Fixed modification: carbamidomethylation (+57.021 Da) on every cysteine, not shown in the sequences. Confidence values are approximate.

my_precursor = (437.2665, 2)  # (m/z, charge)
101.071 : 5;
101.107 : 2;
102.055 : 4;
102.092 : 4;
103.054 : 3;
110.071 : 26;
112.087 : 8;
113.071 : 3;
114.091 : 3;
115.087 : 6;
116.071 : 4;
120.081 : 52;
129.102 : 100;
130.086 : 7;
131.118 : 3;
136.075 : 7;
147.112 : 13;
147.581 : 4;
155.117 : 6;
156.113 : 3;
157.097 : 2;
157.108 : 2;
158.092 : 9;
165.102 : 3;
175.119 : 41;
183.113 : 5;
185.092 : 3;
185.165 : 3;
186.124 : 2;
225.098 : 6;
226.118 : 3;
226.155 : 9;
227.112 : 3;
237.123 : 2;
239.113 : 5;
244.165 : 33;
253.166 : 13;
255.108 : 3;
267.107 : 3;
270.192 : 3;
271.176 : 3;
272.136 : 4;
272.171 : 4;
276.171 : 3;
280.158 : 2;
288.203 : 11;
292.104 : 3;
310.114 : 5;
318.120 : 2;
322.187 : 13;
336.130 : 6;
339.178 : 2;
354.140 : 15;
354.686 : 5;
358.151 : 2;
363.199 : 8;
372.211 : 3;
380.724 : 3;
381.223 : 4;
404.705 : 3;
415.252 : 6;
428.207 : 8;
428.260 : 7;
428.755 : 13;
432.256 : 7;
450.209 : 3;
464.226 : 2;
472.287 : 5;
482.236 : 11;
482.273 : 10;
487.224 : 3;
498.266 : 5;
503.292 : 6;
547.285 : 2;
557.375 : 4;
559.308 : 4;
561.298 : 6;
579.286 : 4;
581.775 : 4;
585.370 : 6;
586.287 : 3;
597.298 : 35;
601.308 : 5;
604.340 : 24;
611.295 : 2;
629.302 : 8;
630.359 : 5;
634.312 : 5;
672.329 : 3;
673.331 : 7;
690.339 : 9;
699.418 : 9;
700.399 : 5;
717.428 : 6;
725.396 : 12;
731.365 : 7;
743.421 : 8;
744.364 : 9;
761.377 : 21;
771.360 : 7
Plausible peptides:
- LRTTLNR | very strong, 99%
PTMs: none | Monoisotopic mass: 872.5192 Da | Precursor mass error: -0.9 ppm | Bonds covered: 6 of 6 | Order taken from the database: none
Fragment ions:
ion	m/z
Imm-R-17	112.087
y1-18	157.108
y1-17	158.092
y1	175.119
b2-17	253.166
b2	270.192
y2-17	272.136
y6-17^2	372.211
y6^2	380.724
prec-18^2	428.260
prec-17^2	428.755
b4	472.287
y4	503.292
a5	557.375
b5	585.370
y5	604.340
b6	699.418
y6-17	743.421

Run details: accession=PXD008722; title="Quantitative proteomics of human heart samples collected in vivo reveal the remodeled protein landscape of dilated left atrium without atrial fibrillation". organism=Homo sapiens. Sample details: material: right atrium biopsy; clinical group: mitral valve regurgitation; fraction: 11. Protease used: trypsin. The measurements used Q Exactive as the mass spectrometer and HCD for fragmentation.